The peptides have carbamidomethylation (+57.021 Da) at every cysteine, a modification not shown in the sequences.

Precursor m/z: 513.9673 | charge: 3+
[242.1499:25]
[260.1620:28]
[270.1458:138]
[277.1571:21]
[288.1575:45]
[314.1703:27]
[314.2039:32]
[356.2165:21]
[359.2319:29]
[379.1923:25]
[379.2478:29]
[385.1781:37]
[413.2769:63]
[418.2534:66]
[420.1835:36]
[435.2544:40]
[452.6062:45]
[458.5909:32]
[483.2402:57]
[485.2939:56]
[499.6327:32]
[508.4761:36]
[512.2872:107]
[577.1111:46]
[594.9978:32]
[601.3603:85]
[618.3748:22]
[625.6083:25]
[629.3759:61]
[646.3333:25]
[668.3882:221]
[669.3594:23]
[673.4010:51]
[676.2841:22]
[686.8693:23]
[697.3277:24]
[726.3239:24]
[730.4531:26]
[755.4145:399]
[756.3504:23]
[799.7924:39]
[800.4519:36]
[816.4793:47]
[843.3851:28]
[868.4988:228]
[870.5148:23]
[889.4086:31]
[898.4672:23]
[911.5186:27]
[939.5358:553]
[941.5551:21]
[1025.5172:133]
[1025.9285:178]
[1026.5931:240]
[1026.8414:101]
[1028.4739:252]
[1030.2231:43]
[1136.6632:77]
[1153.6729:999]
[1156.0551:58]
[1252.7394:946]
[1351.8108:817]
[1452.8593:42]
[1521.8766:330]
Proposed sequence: STVVK[hydroxyisobutyryl]AISGVHTVR
Estimated probability: 0.90
Mods: hydroxyisobutyrylation on K5
Calculated mass: 1538.8780 Da
Mass error: +1.3 ppm
Intensity explained: 65%
Bond coverage: 9 of 13
Stretches of unproven order: G9-V10, H11-R14
Peak assignments:
260.1620,a3
270.1458,b3-H2O
288.1575,b3
413.2769,VVK[hydroxyisobutyryl] internal
418.2534,y11+++
512.2872,y4
601.3603,b5
668.3882,y6
755.4145,y7
868.4988,y8
911.5186,b9-H2O
939.5358,y9
1136.6632,y10-NH3
1153.6729,y10
1252.7394,y11
1351.8108,y12
1452.8593,y13

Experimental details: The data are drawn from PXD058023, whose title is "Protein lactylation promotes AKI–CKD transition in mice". The sample is from Mus musculus. Conditions of this sample: material: kidney. Cleavage enzyme: trypsin. The data come from timsTOF Pro. Processing: isotope clusters collapsed and converted to charge 1; other peaks left as measured.